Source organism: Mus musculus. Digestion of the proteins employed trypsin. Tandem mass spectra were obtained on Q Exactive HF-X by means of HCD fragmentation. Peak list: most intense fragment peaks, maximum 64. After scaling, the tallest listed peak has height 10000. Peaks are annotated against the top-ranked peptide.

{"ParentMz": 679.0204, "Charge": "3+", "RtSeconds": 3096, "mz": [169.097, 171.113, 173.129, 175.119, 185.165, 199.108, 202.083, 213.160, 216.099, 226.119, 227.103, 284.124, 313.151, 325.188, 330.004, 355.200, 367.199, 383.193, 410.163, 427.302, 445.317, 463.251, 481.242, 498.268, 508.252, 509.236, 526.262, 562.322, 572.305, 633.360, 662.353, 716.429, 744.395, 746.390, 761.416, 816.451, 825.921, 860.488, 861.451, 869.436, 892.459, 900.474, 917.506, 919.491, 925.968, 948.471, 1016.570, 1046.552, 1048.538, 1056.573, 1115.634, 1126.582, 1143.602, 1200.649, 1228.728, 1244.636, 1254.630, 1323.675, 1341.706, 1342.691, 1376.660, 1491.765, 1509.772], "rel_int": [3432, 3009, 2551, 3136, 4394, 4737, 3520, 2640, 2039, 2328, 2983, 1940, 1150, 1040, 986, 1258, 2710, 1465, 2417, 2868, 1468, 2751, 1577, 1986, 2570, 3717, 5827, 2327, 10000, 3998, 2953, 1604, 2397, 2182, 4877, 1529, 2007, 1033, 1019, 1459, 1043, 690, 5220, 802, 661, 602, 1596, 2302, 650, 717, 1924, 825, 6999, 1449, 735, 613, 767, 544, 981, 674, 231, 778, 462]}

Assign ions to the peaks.
169.097 [int PA]; 171.113 [int AV]; 199.108 [int PT]; 202.083 [b2+]; 216.099 [int NT]; 226.119 [int GPA]; 227.103 [int PE]; 284.124 [int PEG]; 313.151 [int SGPA]; 325.188 [int GPAV]; 367.199 [int PAPT]; 383.193 [int PEGV]; 410.163 [b5-NH3+]; 463.251 [y4+]; 498.268 [a6+]; 508.252 [b6-H2O+]; 509.236 [b6-NH3+]; 526.262 [b6+]; 562.322 [y5+]; 572.305 [y11++]; 633.360 [y6+]; 662.353 [y13-H2O++]; 744.395 [y7-NH3+]; 746.390 [y15-H2O++]; 761.416 [y7+]; 860.488 [y8+]; 892.459 [b10+]; 900.474 [y9-NH3+]; 917.506 [y9+]; 1046.552 [y10+]; 1126.582 [y11-NH3+]; 1143.602 [y11+]; 1244.636 [y12+]; 1323.675 [y13-H2O+]; 1341.706 [y13+]; 1491.765 [y15-H2O+]; 1509.772 [y15+]

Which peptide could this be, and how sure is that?
NSGPAVPAPTPEGVQAVNTTK [very strong]